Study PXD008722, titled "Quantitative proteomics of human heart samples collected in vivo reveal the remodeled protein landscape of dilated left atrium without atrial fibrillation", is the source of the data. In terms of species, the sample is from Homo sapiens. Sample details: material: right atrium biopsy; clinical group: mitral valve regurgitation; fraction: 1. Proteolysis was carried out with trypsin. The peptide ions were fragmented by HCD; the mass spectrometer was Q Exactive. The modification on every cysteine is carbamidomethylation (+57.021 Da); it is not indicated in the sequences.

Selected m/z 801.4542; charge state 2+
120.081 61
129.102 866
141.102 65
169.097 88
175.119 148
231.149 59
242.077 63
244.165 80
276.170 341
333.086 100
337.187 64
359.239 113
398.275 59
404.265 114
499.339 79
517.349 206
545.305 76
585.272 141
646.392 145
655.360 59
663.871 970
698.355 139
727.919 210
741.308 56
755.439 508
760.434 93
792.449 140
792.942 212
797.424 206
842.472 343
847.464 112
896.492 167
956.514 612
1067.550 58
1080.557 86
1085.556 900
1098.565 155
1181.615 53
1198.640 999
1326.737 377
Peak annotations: 175.12 y1 +R | 359.24 y3 +AL | 545.31 y5 +GE | 755.44 y7 +PL | 842.47 y8 +S | 956.51 y9 +N | 1085.56 y10 +E | 1198.64 y11 +L | 1326.74 y12 +K | 663.87 y12^2 | 727.92 y13^2 +K | 276.17 b2 +FK | 404.27 b3 +K | 517.35 b4 +L | 646.39 b5 +E | 760.43 b6 +N | 847.46 b7 +S | 1067.55 y10-H2O | 1181.62 y11-NH3 | 655.36 y12-NH3^2 | 499.34 b4-H2O | 792.45 prec-H2O^2 | 792.94 prec-NH3^2 | 120.08 Imm-F
Peptide call: FKKLENSPLGEALR, probability 99%
Elemental formula: C72H120N20O21
Precursor mass error: +0.1 ppm
Backbone bonds with an ion: 10 of 13
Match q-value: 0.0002
Protein match: OCIA domain-containing protein 1 (OCIAD1, Q9NX40)
Location: 102-115
Taxon: Homo sapiens
Measured neutral mass: 1600.894 Da